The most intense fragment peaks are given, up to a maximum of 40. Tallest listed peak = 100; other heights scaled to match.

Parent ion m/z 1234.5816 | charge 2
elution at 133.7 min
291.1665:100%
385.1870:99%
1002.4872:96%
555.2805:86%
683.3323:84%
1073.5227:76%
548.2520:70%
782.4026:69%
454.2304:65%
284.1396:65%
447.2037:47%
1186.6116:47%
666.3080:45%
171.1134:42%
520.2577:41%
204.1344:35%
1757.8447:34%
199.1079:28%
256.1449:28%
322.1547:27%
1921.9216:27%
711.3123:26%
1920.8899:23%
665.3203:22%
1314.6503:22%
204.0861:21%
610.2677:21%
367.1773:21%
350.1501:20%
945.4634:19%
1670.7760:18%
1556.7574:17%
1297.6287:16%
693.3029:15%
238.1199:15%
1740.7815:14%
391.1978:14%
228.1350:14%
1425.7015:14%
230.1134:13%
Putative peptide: TPWYYSNNQQLAGYVQTYSGK, probability 99%
PTMs: none; Precursor error: +1.7 ppm; Intensity explained: 94%; Bonds covered: 16 of 20; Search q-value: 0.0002; Protein match: Serine carboxypeptidase ctsa-3.1 (ctsa-3.1, P52716); Residues: 468-488; Organism: Caenorhabditis elegans
Identified fragments:
291.1665:100% "y3+"
385.1870:99% "b3+"
1002.4872:96% "y9+"
555.2805:86% "y5+"
683.3323:84% "y6+"
1073.5227:76% "y10+"
548.2520:70% "b4+"
782.4026:69% "y7+"
454.2304:65% "y4+"
284.1396:65% "int. PW"
447.2037:47% "int. PWY"
1186.6116:47% "y11+"
666.3080:45% "y6-NH3+"
171.1134:42% "a2+"
520.2577:41% "a4+"
204.1344:35% "y2+"
1757.8447:34% "y16+"
199.1079:28% "b2+"
256.1449:28% "int. PW-CO"
322.1547:27% "int. WY-CO"
1921.9216:27% "unknown"
711.3123:26% "b5+"
1920.8899:23% "y17+"
665.3203:22% "y6-H2O+"
1314.6503:22% "y12+"
204.0861:21% "unknown"
610.2677:21% "int. PWYY"
367.1773:21% "b3-H2O+"
350.1501:20% "int. WY"
945.4634:19% "y8+"
1670.7760:18% "unknown"
1556.7574:17% "y14+"
1297.6287:16% "y12-NH3+"
693.3029:15% "b5-H2O+"
238.1199:15% "unknown"
1740.7815:14% "unknown"
391.1978:14% "int. YVQ"
228.1350:14% "int. VQ"
1425.7015:14% "y13-NH3+"
230.1134:13% "int. QT"

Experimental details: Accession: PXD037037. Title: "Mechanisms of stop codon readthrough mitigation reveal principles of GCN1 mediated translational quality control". The study covers Caenorhabditis elegans and Homo sapiens. The digestion used trypsin. Acquisition details: instrument Q Exactive HF, fragmentation HCD.